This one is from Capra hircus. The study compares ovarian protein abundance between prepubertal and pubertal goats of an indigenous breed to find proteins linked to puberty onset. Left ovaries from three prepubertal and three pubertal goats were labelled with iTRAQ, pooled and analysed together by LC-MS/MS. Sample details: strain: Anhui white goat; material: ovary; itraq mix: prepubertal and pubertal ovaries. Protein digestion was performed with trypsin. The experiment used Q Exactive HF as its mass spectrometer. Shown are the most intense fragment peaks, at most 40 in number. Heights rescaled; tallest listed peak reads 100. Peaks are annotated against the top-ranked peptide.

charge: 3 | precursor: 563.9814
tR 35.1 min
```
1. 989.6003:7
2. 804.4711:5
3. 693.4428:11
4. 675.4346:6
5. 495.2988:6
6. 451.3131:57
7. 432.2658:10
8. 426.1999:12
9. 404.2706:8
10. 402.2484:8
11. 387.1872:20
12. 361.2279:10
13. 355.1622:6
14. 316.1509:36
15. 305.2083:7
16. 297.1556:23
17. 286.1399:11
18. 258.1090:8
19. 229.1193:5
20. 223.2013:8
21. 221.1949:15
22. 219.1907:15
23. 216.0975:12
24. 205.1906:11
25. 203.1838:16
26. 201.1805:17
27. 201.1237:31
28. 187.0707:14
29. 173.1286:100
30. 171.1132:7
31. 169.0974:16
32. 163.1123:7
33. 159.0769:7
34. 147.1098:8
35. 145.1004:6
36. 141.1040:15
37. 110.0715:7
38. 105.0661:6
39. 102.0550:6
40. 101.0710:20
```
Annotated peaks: y1 (451.3131), y3 (693.4428), y6 (989.6003), y6(2+) (495.2988), b2 (201.1237), b3 (316.1509), b4 (387.1872), y3-18 (675.4346), y4-17 (804.4711), y4-18(2+) (402.2484), a2 (173.1286), int. DA-28 (159.0769), int. PA (169.0974), int. AV (171.1132), int. DA (187.0707), int. SQ (216.0975), int. LD (229.1193), int. QE (258.1090), int. DAV (286.1399), int. QPA (297.1556), int. PAQE (426.1999), imm(Q) (101.0710), imm(E) (102.0550)
Possible peptides:
1. SLDAVSQPAQELK[iTRAQ8plex] (confident, 99%)
Modified residues: an iTRAQ 8-plex tag on K13
Molecular formula: C66[13C]7H124N19[15N]O25
Mass error: -1.7 ppm
Intensity explained: 71%
Precursor neutral mass: 1688.922 Da